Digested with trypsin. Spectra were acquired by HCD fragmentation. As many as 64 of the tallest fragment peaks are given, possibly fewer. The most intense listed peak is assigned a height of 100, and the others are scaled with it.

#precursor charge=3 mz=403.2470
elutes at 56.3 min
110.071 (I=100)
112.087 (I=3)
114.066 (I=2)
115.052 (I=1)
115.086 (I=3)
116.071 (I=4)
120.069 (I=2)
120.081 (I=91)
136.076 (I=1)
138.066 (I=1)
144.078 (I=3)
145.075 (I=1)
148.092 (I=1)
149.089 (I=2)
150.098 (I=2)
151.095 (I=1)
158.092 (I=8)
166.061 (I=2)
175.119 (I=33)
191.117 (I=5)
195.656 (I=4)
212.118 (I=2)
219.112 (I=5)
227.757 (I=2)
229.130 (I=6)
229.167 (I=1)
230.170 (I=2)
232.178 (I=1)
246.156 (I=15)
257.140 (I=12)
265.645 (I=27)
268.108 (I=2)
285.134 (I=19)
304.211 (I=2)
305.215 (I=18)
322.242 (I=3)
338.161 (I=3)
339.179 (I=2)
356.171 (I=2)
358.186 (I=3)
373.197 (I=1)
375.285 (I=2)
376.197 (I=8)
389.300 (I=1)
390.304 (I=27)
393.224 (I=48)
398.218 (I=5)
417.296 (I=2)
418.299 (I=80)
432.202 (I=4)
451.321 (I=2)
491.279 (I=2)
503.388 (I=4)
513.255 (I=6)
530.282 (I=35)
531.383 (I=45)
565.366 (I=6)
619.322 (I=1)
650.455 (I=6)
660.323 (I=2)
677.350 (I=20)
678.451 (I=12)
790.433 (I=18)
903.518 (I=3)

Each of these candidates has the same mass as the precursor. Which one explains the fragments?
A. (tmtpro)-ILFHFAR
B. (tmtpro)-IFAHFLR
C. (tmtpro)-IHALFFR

Option A: (tmtpro)-ILFHFAR. Matched b and y ions by option: 11 for A, 4 for B and 3 for C.

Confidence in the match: 0.99
What each peak is: 110.071 [immonium H] | 112.087 [immonium R-NH3] | 120.081 [immonium F] | 158.092 [y1-NH3] | 175.119 [y1] | 191.117 [internal FA-CO] | 219.112 [internal FA] | 229.130 [y2-NH3] | 246.156 [y2] | 257.140 [internal FH-CO] | 265.645 [y4^2+] | 285.134 [internal FH] | 305.215 [intact tag] | 339.179 [y5^2+] | 356.171 [internal HFA] | 376.197 [y3-NH3] | 390.304 [a1] | 393.224 [y3] | 398.218 [internal LFH] | 418.299 [b1] | 432.202 [internal FHF] | 503.388 [a2] | 513.255 [y4-NH3] | 530.282 [y4] | 531.383 [b2] | 650.455 [a3] | 660.323 [y5-NH3] | 677.350 [y5] | 678.451 [b3] | 790.433 [y6]